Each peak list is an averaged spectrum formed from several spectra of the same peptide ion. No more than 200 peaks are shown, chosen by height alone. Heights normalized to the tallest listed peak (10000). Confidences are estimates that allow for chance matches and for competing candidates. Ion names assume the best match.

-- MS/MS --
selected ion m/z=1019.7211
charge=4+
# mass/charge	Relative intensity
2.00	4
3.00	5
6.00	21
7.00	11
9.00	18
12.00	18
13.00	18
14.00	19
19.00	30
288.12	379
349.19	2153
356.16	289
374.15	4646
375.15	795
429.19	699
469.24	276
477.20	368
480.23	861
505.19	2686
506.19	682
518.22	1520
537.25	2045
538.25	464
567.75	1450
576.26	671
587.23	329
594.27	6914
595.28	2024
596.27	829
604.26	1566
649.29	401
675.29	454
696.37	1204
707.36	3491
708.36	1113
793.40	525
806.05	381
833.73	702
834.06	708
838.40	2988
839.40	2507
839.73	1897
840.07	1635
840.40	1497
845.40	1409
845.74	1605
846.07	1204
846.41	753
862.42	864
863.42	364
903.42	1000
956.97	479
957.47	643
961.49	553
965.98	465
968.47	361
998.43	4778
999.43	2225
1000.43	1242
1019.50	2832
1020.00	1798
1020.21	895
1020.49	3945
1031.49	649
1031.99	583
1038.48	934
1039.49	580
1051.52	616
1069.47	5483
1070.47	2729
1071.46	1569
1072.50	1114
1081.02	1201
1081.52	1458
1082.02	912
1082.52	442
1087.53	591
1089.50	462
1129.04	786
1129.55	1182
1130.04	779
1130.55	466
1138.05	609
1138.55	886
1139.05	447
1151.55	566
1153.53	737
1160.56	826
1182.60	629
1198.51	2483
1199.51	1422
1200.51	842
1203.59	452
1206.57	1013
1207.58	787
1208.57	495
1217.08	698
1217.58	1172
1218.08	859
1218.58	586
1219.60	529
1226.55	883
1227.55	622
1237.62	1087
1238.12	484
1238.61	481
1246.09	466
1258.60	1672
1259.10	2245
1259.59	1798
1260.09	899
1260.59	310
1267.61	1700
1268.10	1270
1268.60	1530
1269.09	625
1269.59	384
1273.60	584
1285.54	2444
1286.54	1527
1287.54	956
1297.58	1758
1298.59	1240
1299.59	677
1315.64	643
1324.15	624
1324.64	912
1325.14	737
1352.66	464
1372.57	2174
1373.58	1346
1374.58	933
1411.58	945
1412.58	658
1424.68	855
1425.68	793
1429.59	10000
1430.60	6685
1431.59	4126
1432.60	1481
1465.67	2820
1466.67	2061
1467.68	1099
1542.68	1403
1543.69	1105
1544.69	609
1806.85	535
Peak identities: 288.12 int. SEA, 349.19 y3, 374.15 b3, 375.15 int. SSEA, 477.20 a4, 480.23 y4, 505.19 b4, 506.19 b4 13C, 537.25 y5, 538.25 y5 13C, 576.26 a5, 587.23 b5-NH3, 594.27 y6, 595.28 y6 13C, 596.27 y6 13C2, 604.26 b5, 649.29 b11++, 675.29 b6, 707.36 y7, 708.36 y7 13C, 838.40 y8, 839.40 y8 13C, 840.40 y8 13C2, 845.40 b24+++, 845.74 b24+++ 13C, 846.07 b24+++ 13C2, 846.41 b24+++ 13C3, 998.43 y9, 999.43 y9 13C, 1000.43 y9 13C2, 1031.49 b19++, 1031.99 b19++ 13C, 1069.47 y10, 1070.47 y10 13C, 1071.46 y10 13C2, 1072.50 b20-NH3++, 1081.02 b20++, 1081.52 b20++ 13C, 1082.02 b20++ 13C2, 1082.52 b20++ 13C3, 1151.55 b22-NH3++, 1198.51 y11, 1199.51 y11 13C, 1200.51 y11 13C2, 1217.08 b23++, 1217.58 b23++ 13C, 1218.08 b23++ 13C2, 1218.58 b23++ 13C3, 1226.55 b10, 1227.55 b10 13C, 1258.60 b24-H2O++, 1259.10 b24-H2O++ 13C, 1259.59 b24-H2O++ 13C2, 1260.09 b24-H2O++ 13C3, 1267.61 b24++, 1268.10 b24++ 13C, 1268.60 b24++ 13C2, 1269.09 b24++ 13C3, 1269.59 a11, 1285.54 y12, 1286.54 y12 13C, 1287.54 y12 13C2, 1297.58 b11, 1298.59 b11 13C, 1299.59 b11 13C2, 1315.64 b25-NH3++, 1324.15 b25++, 1324.64 b25++ 13C, 1325.14 b25++ 13C2, 1352.66 b26++, 1372.57 y13, 1373.58 y13 13C, 1374.58 y13 13C2, 1411.58 y14-H2O, 1412.58 y14-H2O 13C, 1429.59 y14, 1430.60 y14 13C, 1431.59 y14 13C2, 1432.60 y14 13C3, 1465.67 b13, 1466.67 b13 13C, 1467.68 b13 13C2, 1542.68 y15, 1543.69 y15 13C, 1544.69 y15 13C2
Best match: C(cam)VNMVADLWHAPAPKN(deam)GQAVGTNTIGSSEAC(cam)MLGGMAMK (98%)
Theoretical neutral mass: 4074.8552 Da
Bond coverage: 23 of 38
Order not fixed by the main ion series: C1-N3, D7-H10, P12-A13, P14-A19, G21-N23, A37-K39

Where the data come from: The sample material stems from Escherichia coli. Fragmentation method: HCD.